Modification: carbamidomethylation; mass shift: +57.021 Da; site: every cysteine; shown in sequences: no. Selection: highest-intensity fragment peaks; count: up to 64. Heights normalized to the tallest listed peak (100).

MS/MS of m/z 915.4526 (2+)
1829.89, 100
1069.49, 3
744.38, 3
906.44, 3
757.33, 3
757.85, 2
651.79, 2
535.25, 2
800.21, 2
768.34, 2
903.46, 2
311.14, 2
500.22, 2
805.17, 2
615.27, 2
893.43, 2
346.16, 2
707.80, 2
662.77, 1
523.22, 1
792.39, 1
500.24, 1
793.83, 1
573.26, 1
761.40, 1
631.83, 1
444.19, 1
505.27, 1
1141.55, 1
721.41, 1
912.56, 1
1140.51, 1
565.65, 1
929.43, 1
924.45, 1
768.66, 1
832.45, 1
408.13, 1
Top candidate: STAPDMQPVAAACNVAVK
Confidence: toss-up
Neutral mass: 1828.891 Da
Ions assigned: [(744.38, "y7-NH3"), (761.40, "y7"), (832.45, "y8"), (903.46, "y9"), (906.44, "p-H2O++"), (1069.49, "b11"), (1829.89, "p")]

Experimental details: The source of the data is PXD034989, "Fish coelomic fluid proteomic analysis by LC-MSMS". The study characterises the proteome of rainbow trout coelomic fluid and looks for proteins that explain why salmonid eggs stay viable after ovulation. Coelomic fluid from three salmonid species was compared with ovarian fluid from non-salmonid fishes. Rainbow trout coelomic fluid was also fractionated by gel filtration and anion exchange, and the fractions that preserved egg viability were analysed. Digestion protease: trypsin. Instrument: timsTOF Pro.